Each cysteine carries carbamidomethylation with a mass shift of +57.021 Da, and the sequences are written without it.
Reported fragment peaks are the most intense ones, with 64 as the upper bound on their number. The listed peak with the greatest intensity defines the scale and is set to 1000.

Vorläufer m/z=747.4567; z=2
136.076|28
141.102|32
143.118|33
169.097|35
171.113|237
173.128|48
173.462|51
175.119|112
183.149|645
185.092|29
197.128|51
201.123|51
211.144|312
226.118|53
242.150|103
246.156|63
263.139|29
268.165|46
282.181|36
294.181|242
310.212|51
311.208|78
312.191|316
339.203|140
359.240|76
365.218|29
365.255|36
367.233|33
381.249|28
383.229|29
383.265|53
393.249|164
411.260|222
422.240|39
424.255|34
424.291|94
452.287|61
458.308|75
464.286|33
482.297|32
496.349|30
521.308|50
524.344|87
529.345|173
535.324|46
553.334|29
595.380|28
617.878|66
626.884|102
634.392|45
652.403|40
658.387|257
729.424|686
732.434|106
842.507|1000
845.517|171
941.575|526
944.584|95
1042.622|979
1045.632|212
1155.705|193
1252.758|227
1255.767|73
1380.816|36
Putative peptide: LGAPITVIAEAVLAR
Assignment confidence: confident
Monoisotopic mass: 1492.8977 Da
Bonds covered: 14 of 14
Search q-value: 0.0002
Stretches of unproven order: none
Ions assigned: 141.102 -> internal AP-CO, 143.118 -> a2, 169.097 -> internal AP, 171.113 -> b2, 173.128 -> internal TV-CO, 175.119 -> y1, 183.149 -> internal PI-CO, 201.123 -> internal TV, 211.144 -> internal PI, 226.118 -> internal GAP, 242.150 -> b3, 246.156 -> y2, 282.181 -> internal API, 294.181 -> internal PIT-H2O, 311.208 -> a4, 312.191 -> internal PIT, 339.203 -> b4, 359.240 -> y3, 365.218 -> y7^2, 383.229 -> internal APIT, 411.260 -> internal PITV, 424.291 -> a5, 452.287 -> b5, 458.308 -> y4, 524.344 -> internal PITVI, 529.345 -> y5, 535.324 -> b6-H2O, 553.334 -> b6, 595.380 -> internal PITVIA, 617.878 -> y12-H2O^2, 626.884 -> y12^2, 634.392 -> b7-H2O, 652.403 -> b7, 658.387 -> y6, 729.424 -> y7, 842.507 -> y8, 941.575 -> y9, 1042.622 -> y10, 1155.705 -> y11, 1252.758 -> y12, 1380.816 -> y14

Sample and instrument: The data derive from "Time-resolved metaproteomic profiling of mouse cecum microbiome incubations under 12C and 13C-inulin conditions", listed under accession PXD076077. Enzymatic digestion was performed using trypsin. Fragmentation: HCD; instrument: Orbitrap Fusion.